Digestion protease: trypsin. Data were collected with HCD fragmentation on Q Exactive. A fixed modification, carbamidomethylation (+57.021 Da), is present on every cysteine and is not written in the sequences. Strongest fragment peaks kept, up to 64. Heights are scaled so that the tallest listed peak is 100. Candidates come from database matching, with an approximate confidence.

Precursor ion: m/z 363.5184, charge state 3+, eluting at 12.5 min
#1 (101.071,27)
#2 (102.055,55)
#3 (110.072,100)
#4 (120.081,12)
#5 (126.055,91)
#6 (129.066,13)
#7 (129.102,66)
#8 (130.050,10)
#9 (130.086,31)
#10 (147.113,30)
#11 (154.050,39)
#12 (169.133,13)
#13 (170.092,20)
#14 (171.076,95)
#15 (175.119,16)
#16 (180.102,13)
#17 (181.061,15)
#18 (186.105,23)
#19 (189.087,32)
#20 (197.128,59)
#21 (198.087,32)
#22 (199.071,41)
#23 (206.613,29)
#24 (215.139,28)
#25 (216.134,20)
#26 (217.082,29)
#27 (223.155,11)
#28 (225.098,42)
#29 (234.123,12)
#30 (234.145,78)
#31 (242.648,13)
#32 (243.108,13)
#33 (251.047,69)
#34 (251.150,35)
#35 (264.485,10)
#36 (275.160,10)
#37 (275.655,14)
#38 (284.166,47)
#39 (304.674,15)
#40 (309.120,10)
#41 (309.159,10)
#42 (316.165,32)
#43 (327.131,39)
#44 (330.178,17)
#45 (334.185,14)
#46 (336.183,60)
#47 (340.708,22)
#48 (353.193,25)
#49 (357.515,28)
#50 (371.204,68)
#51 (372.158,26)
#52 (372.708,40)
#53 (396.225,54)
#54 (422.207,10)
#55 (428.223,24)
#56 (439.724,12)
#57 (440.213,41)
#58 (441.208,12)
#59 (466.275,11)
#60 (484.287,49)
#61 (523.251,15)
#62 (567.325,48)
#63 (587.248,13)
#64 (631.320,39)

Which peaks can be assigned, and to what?
147.113 [y1]; 234.145 [y2]; 371.204 [y3]; 186.105 [y3(2+)]; 484.287 [y4]; 242.648 [y4(2+)]; 631.320 [y5]; 316.165 [y5(2+)]; 372.708 [y6(2+)]; 129.102 [y1-18]; 130.086 [y1-17]; 216.134 [y2-18]; 353.193 [y3-18]; 466.275 [y4-18]; 567.325 [y5-64]; 284.166 [y5-64(2+)]; 340.708 [y6-64(2+)]; 428.223 [y7-18(2+)]; 198.087 [b2-18]; 199.071 [b2-17]; 327.131 [b3-18]; 440.213 [b4-18]; 587.248 [b5-18]; 101.071 [a1]; 357.515 [parent-18(3+)]; 102.055 [imm E]; 110.072 [imm H]

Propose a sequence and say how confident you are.
QSEIM(ox)LHSK
Estimated confidence: 0.99